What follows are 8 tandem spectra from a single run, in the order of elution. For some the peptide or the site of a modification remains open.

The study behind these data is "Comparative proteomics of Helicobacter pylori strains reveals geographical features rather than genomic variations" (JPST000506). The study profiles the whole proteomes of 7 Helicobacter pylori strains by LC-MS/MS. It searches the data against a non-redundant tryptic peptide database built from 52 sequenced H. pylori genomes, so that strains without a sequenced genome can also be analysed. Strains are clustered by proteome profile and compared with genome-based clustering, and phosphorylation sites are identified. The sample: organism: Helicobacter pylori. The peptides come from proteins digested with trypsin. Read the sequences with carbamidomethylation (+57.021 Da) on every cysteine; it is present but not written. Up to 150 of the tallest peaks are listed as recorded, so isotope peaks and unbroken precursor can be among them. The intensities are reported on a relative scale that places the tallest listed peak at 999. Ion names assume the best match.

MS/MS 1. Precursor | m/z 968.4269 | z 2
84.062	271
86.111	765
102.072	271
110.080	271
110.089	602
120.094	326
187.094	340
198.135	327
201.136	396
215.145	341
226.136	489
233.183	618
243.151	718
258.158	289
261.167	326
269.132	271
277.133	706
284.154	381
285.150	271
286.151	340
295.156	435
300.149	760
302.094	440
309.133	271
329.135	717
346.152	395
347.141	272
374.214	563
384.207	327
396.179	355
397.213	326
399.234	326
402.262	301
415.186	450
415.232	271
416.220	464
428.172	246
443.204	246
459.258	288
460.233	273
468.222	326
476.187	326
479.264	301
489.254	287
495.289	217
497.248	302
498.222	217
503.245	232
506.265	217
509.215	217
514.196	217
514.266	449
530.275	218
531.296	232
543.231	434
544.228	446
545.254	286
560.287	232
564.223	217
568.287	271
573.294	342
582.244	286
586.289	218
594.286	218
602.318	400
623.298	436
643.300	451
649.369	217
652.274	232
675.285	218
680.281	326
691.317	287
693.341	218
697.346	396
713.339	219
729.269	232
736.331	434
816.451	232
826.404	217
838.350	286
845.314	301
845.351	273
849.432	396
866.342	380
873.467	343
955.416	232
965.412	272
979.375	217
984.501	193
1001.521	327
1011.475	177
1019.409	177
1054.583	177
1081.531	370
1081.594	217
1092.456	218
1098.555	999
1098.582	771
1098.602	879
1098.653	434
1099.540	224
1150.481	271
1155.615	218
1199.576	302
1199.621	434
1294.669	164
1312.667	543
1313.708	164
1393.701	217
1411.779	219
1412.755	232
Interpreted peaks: -
Sequence: unknown

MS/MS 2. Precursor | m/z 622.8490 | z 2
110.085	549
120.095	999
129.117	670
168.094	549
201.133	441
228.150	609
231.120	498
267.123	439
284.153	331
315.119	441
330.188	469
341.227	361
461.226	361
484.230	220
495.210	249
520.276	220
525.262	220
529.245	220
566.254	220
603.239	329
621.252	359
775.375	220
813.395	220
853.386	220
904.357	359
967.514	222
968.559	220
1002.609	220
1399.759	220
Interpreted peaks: 775.375 [y8]
Sequence: KVIEGEQGGISK (0.60)

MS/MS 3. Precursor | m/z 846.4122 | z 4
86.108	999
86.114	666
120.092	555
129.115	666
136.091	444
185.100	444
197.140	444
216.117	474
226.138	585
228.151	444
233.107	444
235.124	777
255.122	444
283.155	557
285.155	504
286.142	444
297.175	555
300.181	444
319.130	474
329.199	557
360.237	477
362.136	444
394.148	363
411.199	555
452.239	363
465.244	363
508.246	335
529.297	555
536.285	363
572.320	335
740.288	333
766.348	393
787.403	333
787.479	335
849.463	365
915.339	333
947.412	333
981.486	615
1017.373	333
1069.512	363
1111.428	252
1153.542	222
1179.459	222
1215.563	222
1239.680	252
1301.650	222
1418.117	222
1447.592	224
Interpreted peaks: -
Sequence: not identified

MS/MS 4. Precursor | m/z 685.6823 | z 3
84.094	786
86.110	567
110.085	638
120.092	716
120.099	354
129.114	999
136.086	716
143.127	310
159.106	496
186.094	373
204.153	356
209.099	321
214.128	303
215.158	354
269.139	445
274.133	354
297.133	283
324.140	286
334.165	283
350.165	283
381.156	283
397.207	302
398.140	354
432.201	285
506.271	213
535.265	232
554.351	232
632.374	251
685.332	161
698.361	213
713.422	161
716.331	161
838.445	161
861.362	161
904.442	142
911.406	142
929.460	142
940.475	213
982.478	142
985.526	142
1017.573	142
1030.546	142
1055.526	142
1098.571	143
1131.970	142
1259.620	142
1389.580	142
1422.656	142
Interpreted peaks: -
Sequence: no peptide assigned

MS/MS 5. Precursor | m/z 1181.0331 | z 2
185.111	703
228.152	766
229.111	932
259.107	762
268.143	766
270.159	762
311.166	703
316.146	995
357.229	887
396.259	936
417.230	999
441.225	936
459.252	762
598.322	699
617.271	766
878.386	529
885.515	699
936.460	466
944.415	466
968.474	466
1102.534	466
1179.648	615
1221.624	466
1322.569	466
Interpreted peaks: -
Sequence: unidentified

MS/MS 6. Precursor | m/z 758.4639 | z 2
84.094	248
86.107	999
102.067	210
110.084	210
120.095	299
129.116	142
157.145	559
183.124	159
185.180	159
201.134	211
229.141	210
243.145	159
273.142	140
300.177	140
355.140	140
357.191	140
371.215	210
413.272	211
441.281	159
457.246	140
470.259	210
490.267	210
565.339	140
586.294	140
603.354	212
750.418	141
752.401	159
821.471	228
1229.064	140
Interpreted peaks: -
Sequence: unidentified

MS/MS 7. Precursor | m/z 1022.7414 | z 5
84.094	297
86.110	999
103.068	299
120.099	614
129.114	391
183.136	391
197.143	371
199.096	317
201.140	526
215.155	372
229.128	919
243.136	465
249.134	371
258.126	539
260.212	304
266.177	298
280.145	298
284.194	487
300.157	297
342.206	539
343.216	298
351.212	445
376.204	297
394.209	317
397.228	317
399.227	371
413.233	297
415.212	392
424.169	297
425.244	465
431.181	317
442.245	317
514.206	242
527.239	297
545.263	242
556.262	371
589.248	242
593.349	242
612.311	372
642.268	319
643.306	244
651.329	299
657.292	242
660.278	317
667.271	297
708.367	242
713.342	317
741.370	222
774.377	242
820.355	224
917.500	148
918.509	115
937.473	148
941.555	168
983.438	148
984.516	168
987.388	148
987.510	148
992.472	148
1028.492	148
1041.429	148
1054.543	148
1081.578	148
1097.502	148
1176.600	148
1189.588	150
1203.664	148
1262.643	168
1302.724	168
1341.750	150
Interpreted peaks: -
Sequence: no reliable match

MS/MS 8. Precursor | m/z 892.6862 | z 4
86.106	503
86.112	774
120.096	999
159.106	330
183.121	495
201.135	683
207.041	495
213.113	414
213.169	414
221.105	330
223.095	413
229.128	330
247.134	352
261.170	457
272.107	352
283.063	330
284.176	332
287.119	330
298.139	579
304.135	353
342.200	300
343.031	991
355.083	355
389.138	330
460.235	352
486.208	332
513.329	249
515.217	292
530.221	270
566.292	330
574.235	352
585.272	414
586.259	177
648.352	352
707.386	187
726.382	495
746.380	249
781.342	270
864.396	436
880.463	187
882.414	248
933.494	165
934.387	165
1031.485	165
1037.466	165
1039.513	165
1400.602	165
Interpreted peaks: -
Sequence: none found